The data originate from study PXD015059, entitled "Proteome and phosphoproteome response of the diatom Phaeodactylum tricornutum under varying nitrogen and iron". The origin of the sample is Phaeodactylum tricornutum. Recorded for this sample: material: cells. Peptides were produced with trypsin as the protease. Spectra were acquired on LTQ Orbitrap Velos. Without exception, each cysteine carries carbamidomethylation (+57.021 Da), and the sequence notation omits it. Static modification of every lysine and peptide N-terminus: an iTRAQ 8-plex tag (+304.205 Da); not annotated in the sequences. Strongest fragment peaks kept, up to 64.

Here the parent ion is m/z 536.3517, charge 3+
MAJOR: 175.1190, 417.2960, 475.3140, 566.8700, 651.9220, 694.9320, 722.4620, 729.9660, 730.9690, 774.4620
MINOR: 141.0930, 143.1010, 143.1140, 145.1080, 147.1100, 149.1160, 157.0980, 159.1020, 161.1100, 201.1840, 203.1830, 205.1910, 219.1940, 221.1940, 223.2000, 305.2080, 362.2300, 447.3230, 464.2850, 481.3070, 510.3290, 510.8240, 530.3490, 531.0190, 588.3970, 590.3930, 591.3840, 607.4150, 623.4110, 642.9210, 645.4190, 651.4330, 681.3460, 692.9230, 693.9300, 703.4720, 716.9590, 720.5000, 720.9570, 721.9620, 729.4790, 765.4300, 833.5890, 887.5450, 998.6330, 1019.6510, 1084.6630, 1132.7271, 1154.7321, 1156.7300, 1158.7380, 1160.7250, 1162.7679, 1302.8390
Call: GLIGEIIKR
ID confidence: almost certain
Lower-ranked matches: n/a
PTMs: only the fixed ones
Elemental formula: C59[13C]14H131N19[15N]2O18
Matched intensity: 37%
Cleavages seen: 8 of 8
Peak assignments: y1 (175.1190) | b1 (362.2300) | y4++ (417.2960) | a2 (447.3230) | b2 (475.3140) | y6++ (510.3290) | precursor-H2O+++ (530.3490) | y7++ (566.8700) | b3 (588.3970) | y2-NH3 (590.3930) | y2 (607.4150) | y8++ (623.4110) | b4 (645.4190) | y3-NH3 (703.4720) | b8++ (716.9590) | y3 (720.5000) | b5 (774.4620) | y4 (833.5890) | b6 (887.5450) | y6 (1019.6510) | y7 (1132.7271)